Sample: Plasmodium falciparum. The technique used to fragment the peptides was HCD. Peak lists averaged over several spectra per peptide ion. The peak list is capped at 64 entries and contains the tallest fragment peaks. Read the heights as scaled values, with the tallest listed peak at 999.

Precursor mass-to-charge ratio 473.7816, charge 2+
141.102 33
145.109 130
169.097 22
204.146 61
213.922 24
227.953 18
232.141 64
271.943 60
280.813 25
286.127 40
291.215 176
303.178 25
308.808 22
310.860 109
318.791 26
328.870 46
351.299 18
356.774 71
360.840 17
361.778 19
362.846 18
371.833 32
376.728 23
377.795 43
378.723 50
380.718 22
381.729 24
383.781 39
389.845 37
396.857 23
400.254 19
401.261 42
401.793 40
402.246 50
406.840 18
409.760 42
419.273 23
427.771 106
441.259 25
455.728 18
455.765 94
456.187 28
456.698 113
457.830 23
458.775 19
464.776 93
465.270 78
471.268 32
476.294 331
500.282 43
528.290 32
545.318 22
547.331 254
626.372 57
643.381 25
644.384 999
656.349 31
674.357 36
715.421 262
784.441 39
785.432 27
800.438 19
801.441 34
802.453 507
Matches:
- (+144.10)-SAPAGQK(+144.10): 0.99
PTMs: an iTRAQ 4-plex tag on the N-terminus and an iTRAQ 4-plex tag on K7; Chemical formula: C35[13C]6H71N11[15N]2O12; Monoisotopic mass: 945.5487 Da
Identified fragments:
int AP-CO: 141.102
cleaved tag: 145.109
int AP: 169.097
a1: 204.146
b1: 232.141
y1: 291.215
b2: 303.178
y2-H2O: 401.261
y2-NH3: 402.246
y2: 419.273
prec-H2O(2+): 464.776
prec-NH3(2+): 465.270
b4: 471.268
y3: 476.294
b5: 528.290
y4: 547.331
y5: 644.384
b6: 656.349
y6: 715.421